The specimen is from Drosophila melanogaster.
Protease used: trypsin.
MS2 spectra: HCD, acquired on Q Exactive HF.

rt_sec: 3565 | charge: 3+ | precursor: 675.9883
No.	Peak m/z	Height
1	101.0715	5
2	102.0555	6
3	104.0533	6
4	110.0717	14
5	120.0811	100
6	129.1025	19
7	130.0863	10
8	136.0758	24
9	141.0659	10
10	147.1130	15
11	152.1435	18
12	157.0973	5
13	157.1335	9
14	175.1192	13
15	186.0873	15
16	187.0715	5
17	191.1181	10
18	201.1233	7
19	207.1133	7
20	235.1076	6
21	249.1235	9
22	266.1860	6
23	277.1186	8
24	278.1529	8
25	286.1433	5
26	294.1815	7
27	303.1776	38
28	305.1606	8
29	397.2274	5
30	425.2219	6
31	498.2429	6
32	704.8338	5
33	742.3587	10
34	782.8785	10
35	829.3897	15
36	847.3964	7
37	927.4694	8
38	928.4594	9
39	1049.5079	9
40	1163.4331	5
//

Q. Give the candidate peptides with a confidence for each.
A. GGAFEGVIDDHVSPFGYMK (confidence 0.99)

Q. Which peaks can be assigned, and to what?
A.
  147.1130 y1 +K
  278.1529 y2 +M
  498.2429 y4 +GY
  742.3587 y6 +PF
  829.3897 y7 +S
  928.4594 y8 +V
  704.8338 y12²⁺
  782.8785 y14²⁺ +GV
  847.3964 y15²⁺ +E
  186.0873 b3 +GGA
  129.1025 y1-H2O
  130.0863 y1-NH3
  157.0973 internal-GV
  187.0715 internal-EG
  249.1235 internal-FE-CO
  277.1186 internal-FE
  102.0555 imm E
  104.0533 imm M
  110.0717 imm H
  120.0811 imm F
  136.0758 imm Y

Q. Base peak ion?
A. The peak at m/z 120.0811 is assigned to imm F, which represents the immonium ion of phenylalanine.

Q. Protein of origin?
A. AT21416p (Past1, Q8T8W3), residues 415 to 433.

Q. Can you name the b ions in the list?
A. b3.